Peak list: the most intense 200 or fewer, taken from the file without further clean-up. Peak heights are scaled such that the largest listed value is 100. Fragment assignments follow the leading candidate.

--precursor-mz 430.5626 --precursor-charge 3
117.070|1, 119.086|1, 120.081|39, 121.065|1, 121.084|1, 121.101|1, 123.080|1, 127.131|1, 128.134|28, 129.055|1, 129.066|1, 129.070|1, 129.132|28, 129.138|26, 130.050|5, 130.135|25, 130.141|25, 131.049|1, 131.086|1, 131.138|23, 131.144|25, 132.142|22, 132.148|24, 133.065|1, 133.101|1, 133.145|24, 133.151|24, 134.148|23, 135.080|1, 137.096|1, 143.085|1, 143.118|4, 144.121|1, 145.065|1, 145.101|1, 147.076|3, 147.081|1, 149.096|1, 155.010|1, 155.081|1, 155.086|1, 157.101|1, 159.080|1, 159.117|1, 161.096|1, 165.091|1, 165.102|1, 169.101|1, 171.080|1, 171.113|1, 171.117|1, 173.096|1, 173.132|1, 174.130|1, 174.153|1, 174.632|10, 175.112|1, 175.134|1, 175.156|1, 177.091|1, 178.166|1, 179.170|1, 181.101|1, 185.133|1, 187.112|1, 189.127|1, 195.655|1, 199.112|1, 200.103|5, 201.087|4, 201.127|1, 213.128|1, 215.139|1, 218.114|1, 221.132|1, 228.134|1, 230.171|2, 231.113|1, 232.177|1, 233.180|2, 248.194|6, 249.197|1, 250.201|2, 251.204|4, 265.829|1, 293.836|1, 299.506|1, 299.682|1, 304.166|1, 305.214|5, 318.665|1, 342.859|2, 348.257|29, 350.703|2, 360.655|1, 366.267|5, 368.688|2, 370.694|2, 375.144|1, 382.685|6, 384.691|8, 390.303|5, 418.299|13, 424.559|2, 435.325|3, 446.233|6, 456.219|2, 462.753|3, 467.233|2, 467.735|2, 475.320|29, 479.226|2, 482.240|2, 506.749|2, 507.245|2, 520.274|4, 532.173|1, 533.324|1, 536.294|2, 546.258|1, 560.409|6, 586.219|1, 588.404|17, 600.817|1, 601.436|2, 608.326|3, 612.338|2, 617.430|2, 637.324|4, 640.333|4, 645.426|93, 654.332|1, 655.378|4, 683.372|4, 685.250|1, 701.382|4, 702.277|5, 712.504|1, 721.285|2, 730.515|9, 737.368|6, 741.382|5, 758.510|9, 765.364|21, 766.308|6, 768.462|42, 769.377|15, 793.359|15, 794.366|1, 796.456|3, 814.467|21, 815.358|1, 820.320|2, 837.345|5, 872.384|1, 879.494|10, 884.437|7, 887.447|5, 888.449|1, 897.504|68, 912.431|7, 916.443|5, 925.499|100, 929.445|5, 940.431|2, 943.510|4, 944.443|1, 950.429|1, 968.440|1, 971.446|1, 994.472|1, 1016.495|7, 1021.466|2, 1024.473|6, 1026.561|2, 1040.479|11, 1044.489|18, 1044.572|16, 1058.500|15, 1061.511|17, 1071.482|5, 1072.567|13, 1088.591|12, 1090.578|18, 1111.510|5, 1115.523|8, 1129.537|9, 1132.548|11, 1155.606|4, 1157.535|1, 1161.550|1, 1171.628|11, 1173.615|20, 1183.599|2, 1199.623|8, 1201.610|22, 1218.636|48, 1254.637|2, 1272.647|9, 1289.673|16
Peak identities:
120.081 → imm. F
121.084 → imm. F iso1
127.131 → tag reporter
128.134 → tag reporter
129.132 → tag reporter
129.138 → tag reporter
130.135 → tag reporter
130.141 → tag reporter
131.138 → tag reporter
131.144 → tag reporter
132.142 → tag reporter
132.148 → tag reporter
133.145 → tag reporter
133.151 → tag reporter
134.148 → tag reporter
200.103 → y2-H2O
201.087 → y2-NH3
218.114 → y2
228.134 → int(GLG)
305.214 → tag ion
390.303 → a1
418.299 → b1
424.559 → precursor-H2O³⁺
475.320 → b2
532.173 → y4
560.409 → a3
588.404 → b3
617.430 → a4
645.426 → b4
685.250 → y6-NH3
702.277 → y6
730.515 → a5
758.510 → b5
815.358 → y7
872.384 → y8
897.504 → a6
925.499 → b6
1044.572 → a7
1072.567 → b7
1183.599 → b8-NH3
1289.673 → precursor
ID: [TMTpro]-LGLGLEFQA + a calcium ion in place of two protons (+37.947 Da) (site open)
How sure: highly likely
Protein match: Non-selective voltage-gated ion channel VDAC1 (Vdac1, Q9Z2L0) | Protein positions: 275-283 | Observed mass: 1288.666 Da

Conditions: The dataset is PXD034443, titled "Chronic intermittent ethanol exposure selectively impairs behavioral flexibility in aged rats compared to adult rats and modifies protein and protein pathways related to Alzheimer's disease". The sample was sourced from Rattus norvegicus. Proteins were digested with trypsin. The measurements were made on Q Exactive HF.